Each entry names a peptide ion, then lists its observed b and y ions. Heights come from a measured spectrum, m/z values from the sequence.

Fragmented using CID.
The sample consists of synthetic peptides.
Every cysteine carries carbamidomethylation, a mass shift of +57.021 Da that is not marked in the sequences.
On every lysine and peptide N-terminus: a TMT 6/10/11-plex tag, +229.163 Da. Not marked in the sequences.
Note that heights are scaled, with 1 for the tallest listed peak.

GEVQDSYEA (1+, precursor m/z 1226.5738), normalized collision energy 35
416.234 [0.110] b2
515.303 [0.120] b3
643.361 [0.170] b4
758.388 [1.000] b5
845.420 [0.260] b6
1008.484 [0.350] b7
1137.526 [0.770] b8

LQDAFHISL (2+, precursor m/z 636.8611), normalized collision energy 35
332.218 [0.010] y3
469.277 [0.060] y4
471.313 [1.000] b2
527.798 [0.600] b7++
571.314 [0.350] b8++
586.340 [0.140] b3
616.345 [0.040] y5
657.377 [0.040] b4
687.382 [0.060] y6
804.445 [0.260] b5
941.504 [0.090] b6

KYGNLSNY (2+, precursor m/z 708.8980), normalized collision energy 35
461.282 [0.180] b4++
517.824 [0.190] b5++
561.340 [0.300] b6++
587.428 [0.080] b1
610.283 [0.030] y5
618.361 [1.000] b7++
750.491 [0.020] b2
807.513 [0.020] b3
830.368 [0.010] y7
921.556 [0.040] b4
1034.640 [0.040] b5
1121.672 [0.030] b6

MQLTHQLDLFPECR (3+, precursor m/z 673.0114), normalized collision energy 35
335.150 [0.170] y2
361.211 [0.010] b1
420.734 [0.110] b5++
464.192 [0.020] y3
484.763 [0.880] b6++
489.269 [0.050] b2
541.305 [0.340] b7++
561.245 [0.490] y4
589.287 [0.050] y9++
598.818 [1.000] b8++
602.353 [0.110] b3
655.360 [0.460] b9++
657.817 [0.090] y10++
703.401 [0.180] b4
708.313 [0.320] y5
728.895 [0.380] b10++
777.421 [0.010] b11++
821.397 [0.280] y6
828.912 [0.030] y13++
840.460 [0.160] b5
841.942 [0.140] b12++
921.958 [0.020] b13++
936.424 [0.290] y7
1049.508 [0.220] y8
1177.567 [0.060] y9

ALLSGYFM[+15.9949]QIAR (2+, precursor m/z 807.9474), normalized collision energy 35
246.156 [0.030] y2
301.207 [0.590] b1
359.240 [0.080] y3
414.291 [1.000] b2
472.737 [0.040] y7++
487.299 [0.090] y4
501.247 [0.010] y8++
527.375 [0.990] b3
544.763 [0.100] y9++
601.305 [0.060] y10++
614.407 [0.610] b4
634.334 [0.120] y5
657.847 [0.080] y11++
671.429 [0.300] b5
781.403 [0.250] y6
834.492 [0.510] b6
944.466 [0.210] y7
981.561 [0.360] b7
1001.487 [0.490] y8
1088.519 [0.950] y9
1128.596 [0.100] b8
1201.603 [0.570] y10
1256.655 [0.170] b9
1314.688 [0.360] y11
1369.739 [0.130] b10
1440.776 [0.250] b11

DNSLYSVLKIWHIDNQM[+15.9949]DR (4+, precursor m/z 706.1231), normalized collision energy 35
437.181 [0.048] y3
454.201 [0.024] y7++
522.730 [0.167] y8++
546.272 [0.143] b3
565.240 [0.024] y4
567.630 [0.048] y11+++
605.324 [0.095] y12+++
615.770 [0.143] y9++
638.347 [0.048] y13+++
639.033 [0.857] b12+++
659.356 [0.357] b4
667.358 [0.119] y14+++
672.312 [0.119] y10++
676.728 [0.286] b13+++
679.283 [0.262] y5
715.070 [0.143] b14+++
721.712 [0.048] y15+++
739.935 [0.428] b9++
753.084 [0.071] b15+++
759.407 [0.024] y16+++
788.417 [0.024] y17+++
794.310 [0.357] y6
795.770 [0.119] b16+++
796.477 [1.000] b10++
822.419 [0.143] b5
826.432 [0.024] y18+++
844.782 [0.071] b17+++
850.941 [0.214] y11++
883.125 [0.357] b18+++
889.516 [0.762] b11++
907.394 [0.548] y7
909.452 [0.119] b6
957.017 [0.095] y13++
958.046 [0.095] b12++
1000.533 [0.167] y14++
1008.520 [0.071] b7
1044.453 [0.262] y8
1082.065 [0.095] y15++
1230.532 [0.095] y9
1343.616 [0.024] y10

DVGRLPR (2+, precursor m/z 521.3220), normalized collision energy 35
175.119 [0.065] y1
272.172 [0.109] y2
329.198 [0.261] b4++
345.197 [0.587] b1
349.227 [0.696] y6++
385.256 [0.543] y3
385.740 [1.000] b5++
434.266 [0.217] b6++
444.266 [0.761] b2
501.287 [0.239] b3
541.357 [0.087] y4
598.378 [0.043] y5
657.388 [0.109] b4
697.447 [0.543] y6
770.472 [0.065] b5
867.525 [0.087] b6

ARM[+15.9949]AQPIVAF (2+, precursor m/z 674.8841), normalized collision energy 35
402.223 [0.036] b5++
450.750 [0.071] b6++
507.292 [0.500] b7++
524.784 [0.607] y9++
546.329 [0.143] y5
556.826 [1.000] b8++
592.345 [0.893] b9++
803.440 [0.143] b5
1013.576 [0.071] b7
1048.561 [0.036] y9
1112.645 [0.036] b8

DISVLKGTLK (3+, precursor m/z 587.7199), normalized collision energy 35
188.642 [0.020] y1++
345.197 [0.500] b1
376.276 [0.350] y1
458.281 [0.230] b2
489.360 [0.180] y2
502.847 [0.410] y5++
545.313 [0.160] b3
557.865 [0.970] b6++
559.389 [0.400] y6++
590.407 [0.020] y3
608.923 [0.150] y7++
636.900 [0.340] b8++
644.382 [0.190] b4
647.429 [0.580] y4
652.439 [0.690] y8++
693.442 [0.250] b9++
708.981 [1.000] y9++
757.466 [0.220] b5
1004.687 [0.040] y5
1114.724 [0.030] b6
1117.771 [0.020] y6

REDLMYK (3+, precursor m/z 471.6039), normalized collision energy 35
193.639 [0.020] b1++
258.161 [0.030] b2++
270.173 [0.010] y2++
315.674 [0.710] b3++
372.216 [0.080] b4++
376.276 [0.130] y1
386.271 [0.030] b1
437.736 [0.060] b5++
449.749 [1.000] y5++
515.314 [0.010] b2
519.268 [0.020] b6++
539.339 [0.160] y2
630.341 [0.060] b3
670.380 [0.060] y3
743.425 [0.010] b4
783.464 [0.190] y4

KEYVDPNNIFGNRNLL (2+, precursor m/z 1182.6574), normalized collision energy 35
587.428 [0.040] b1
686.394 [0.020] y6
709.888 [0.010] b8++
716.471 [0.030] b2
833.463 [0.020] y7
879.534 [0.030] b3
978.602 [0.040] b4
1003.547 [0.020] b13++
1060.590 [0.020] y9
1093.629 [1.000] b5
1117.110 [0.030] b15++
1271.686 [0.970] y11
1386.712 [0.020] y12
1648.844 [0.010] y14
1777.887 [0.010] y15

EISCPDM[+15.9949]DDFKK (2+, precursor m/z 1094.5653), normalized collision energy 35
359.213 [0.100] b1
376.276 [0.080] y1
472.297 [0.140] b2
559.329 [0.100] b3
629.349 [0.060] y6++
719.360 [0.290] b4
733.534 [0.080] y2
735.389 [0.040] y8++
815.404 [0.070] y9++
816.412 [0.020] b5
858.920 [0.060] y10++
880.602 [1.000] y3
906.931 [0.090] b11++
915.463 [0.170] y11++
931.439 [0.690] b6
995.629 [0.630] y4
1078.475 [0.020] b7
1110.656 [0.040] y5
1193.502 [0.670] b8
1257.691 [0.400] y6
1308.529 [0.570] b9
1372.718 [0.020] y7
1455.597 [0.050] b10
1469.771 [0.310] y8
1629.802 [0.040] y9
1716.834 [0.110] y10
1812.855 [0.050] b11
1829.918 [0.060] y11

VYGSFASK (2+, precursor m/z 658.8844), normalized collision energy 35
329.239 [0.430] b1
341.210 [0.010] y4++
376.276 [0.120] y1
413.237 [0.010] y6++
463.308 [0.270] y2
492.302 [0.320] b2
494.769 [0.020] y7++
534.345 [0.250] y3
549.323 [0.270] b3
636.355 [0.890] b4
681.413 [0.160] y4
768.445 [0.150] y5
783.424 [0.140] b5
825.467 [0.490] y6
854.461 [0.190] b6
941.493 [0.080] b7
988.530 [1.000] y7

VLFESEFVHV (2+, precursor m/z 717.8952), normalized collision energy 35
255.145 [0.190] y2
329.239 [0.030] b1
354.214 [0.030] y3
442.323 [0.040] b2
501.282 [0.040] y4
589.391 [0.040] b3
659.356 [1.000] b9++
805.466 [0.020] b5
846.399 [0.010] y7
934.508 [0.190] b6
993.468 [0.020] y8
1081.577 [0.260] b7
1106.552 [0.030] y9
1180.645 [0.710] b8